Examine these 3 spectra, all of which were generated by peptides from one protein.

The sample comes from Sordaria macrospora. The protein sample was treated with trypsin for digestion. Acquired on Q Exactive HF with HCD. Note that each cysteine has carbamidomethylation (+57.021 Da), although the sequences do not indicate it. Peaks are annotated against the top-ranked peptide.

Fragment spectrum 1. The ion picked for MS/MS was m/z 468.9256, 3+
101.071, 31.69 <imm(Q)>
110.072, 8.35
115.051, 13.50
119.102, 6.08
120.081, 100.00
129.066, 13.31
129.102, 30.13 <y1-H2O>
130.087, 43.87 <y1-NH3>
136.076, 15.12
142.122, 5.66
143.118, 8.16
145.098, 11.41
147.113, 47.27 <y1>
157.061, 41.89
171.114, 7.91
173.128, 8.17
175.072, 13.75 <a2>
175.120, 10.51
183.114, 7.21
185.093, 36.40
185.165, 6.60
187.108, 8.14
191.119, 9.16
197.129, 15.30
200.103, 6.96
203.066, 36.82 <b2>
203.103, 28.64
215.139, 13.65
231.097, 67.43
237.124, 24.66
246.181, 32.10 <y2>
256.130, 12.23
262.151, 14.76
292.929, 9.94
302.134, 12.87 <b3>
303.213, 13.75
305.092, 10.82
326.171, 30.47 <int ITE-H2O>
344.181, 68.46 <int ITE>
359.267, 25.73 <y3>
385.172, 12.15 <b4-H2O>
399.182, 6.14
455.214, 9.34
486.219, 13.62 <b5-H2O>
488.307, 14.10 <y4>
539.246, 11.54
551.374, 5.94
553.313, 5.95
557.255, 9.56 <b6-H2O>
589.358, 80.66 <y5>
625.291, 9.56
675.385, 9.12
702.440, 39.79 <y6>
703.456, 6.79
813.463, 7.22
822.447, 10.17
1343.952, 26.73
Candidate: SDVTTAQITELVK
Probability correct: 99%

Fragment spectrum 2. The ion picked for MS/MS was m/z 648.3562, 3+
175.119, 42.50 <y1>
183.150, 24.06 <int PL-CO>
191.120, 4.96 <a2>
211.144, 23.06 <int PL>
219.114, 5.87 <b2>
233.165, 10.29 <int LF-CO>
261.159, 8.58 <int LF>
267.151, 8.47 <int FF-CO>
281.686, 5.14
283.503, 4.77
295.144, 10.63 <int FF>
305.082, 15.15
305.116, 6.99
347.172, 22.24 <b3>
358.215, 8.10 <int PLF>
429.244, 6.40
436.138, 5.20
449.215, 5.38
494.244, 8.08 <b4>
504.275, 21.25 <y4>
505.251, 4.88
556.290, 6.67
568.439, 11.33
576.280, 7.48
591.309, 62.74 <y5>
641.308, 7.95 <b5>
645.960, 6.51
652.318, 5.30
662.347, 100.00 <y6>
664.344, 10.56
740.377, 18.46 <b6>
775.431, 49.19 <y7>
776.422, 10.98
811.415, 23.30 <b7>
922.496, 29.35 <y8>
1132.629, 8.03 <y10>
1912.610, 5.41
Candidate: FAQFFVAPLFLASTLDR
Probability correct: 99%

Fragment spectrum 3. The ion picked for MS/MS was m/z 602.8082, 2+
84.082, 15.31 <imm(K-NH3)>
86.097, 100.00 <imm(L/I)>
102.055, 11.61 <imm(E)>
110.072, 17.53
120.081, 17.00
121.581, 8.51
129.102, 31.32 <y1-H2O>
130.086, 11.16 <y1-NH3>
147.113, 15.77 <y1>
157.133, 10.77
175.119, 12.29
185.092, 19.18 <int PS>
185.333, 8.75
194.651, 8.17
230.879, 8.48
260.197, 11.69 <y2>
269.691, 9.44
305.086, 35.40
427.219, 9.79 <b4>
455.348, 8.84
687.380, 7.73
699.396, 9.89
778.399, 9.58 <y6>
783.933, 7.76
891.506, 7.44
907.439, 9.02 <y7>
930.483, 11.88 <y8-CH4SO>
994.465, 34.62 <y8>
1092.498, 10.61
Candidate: IPSELM(+15.99)EEIK
Probability correct: 90%

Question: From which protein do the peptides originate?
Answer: Uncharacterized protein (SMACR_12071, A0A8S8ZY69).

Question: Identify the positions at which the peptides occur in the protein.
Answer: FAQFFVAPLFLASTLDR (343-359), IPSELMEEIK (686-695), SDVTTAQITELVK (1151-1163).

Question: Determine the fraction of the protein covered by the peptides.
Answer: The covered part amounts to 40 of 1278 residues (3%).